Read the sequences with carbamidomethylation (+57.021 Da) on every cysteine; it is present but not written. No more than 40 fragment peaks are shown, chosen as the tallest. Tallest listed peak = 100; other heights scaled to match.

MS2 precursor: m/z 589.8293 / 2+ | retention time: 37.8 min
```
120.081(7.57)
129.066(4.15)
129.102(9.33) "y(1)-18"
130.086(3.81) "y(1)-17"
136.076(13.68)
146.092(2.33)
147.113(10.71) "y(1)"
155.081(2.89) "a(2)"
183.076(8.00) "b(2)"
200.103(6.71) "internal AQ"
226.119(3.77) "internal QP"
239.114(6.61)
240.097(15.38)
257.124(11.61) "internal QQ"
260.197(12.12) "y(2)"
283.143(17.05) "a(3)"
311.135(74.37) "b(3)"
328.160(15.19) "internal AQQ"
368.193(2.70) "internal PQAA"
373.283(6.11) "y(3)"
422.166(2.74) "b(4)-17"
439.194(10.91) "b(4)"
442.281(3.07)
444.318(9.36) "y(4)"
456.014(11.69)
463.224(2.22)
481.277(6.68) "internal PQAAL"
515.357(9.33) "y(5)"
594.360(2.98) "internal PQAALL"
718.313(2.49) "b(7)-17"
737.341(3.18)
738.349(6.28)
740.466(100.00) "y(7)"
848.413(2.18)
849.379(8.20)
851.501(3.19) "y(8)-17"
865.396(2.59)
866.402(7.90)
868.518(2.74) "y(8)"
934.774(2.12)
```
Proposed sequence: (-17.03)-QAQQPQAALLK (almost certain)
Mods: cyclisation to pyroglutamate on the N-terminus | Formula: C52H87N15O16 | Monoisotopic mass: 1177.6455 Da | Backbone bonds with an ion: 8 of 10 | Source protein: Coiled-coil domain-containing protein 33 (CCDC33, Q8N5R6) | Taxon: Homo sapiens | Observed mass: 1177.644 Da | Stretches of unproven order: Q1-A2, P5-Q6

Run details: Origin (species): Homo sapiens. The fragmentation method was HCD.